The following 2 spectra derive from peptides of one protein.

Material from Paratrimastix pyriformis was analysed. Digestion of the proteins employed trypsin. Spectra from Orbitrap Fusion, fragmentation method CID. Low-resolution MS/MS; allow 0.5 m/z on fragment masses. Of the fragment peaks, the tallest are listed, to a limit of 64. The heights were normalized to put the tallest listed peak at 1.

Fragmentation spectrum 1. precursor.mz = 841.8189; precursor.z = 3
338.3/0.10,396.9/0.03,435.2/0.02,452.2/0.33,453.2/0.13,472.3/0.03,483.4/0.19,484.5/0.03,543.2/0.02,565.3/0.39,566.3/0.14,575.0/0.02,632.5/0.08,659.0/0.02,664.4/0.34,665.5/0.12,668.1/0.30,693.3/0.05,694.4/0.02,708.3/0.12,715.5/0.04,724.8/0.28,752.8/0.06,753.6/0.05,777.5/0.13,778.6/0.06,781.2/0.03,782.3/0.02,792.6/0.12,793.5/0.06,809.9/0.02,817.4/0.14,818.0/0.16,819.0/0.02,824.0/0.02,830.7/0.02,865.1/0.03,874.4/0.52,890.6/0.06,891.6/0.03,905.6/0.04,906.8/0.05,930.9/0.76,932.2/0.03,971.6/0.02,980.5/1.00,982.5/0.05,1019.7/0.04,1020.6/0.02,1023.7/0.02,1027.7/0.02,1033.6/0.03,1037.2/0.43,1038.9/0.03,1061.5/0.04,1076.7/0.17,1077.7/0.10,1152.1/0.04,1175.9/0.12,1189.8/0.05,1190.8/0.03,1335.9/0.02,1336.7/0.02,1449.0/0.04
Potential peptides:
#1 (tmt)-GPVPLVLQDDALGELLVLNYR (99%)
Ion assignments: 338.3 [y2] | 435.2 [y3-NH3] | 452.2 [y3] | 453.2 [y3 M+1] | 483.4 [b3] | 484.5 [b3 M+1] | 565.3 [y4] | 566.3 [y4 M+1] | 632.5 [b10++] | 659.0 [b11-H2O++] | 664.4 [y5] | 665.5 [y5 M+1] | 668.1 [b11++] | 715.5 [b12-H2O++] | 724.8 [b12++] | 777.5 [y6] | 778.6 [y6 M+1] | 792.6 [b6] | 793.5 [b6 M+1] | 817.4 [b14++] | 865.1 [b15-H2O++] | 874.4 [b15++] | 890.6 [y7] | 891.6 [y7 M+1] | 905.6 [b7] | 930.9 [b16++] | 980.5 [b17++] | 1019.7 [y8] | 1020.6 [y8 M+1] | 1033.6 [b8] | 1076.7 [y9] | 1077.7 [y9 M+1] | 1189.8 [y10] | 1190.8 [y10 M+1]

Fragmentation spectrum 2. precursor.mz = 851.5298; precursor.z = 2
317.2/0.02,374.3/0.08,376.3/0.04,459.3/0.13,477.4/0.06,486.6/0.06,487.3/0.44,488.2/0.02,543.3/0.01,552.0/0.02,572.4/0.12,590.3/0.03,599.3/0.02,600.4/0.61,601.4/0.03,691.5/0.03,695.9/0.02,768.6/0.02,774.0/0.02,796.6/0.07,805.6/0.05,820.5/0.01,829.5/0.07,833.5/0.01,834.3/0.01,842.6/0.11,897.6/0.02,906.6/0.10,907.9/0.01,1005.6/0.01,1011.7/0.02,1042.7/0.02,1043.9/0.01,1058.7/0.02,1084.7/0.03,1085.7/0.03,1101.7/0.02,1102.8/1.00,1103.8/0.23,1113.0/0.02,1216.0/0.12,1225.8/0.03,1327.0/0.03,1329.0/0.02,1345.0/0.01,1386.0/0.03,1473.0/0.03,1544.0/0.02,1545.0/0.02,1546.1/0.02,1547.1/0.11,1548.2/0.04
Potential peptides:
#1 (tmt)-SGLIPVTNTLTK(tmt) (99%)
Ion assignments: 317.2 [b1] | 374.3 [b2] | 376.3 [y1] | 459.3 [a3 or y2-H2O] | 477.4 [y2] | 487.3 [b3] | 488.2 [b3 M+1] | 572.4 [a4 or y3-H2O] | 590.3 [y3] | 600.4 [b4] | 601.4 [b4 M+1] | 691.5 [y4] | 796.6 [b6] | 805.6 [y5] | 842.6 [precursor-H2O++] | 897.6 [b7] | 906.6 [y6] | 1011.7 [b8] | 1102.8 [y8] | 1103.8 [y8 M+1] | 1216.0 [y9] | 1225.8 [b10] | 1327.0 [b11] | 1386.0 [y11]

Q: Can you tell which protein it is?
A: Glycosyl group 1 family protein (PAPYR_8754, A0ABQ8UA14).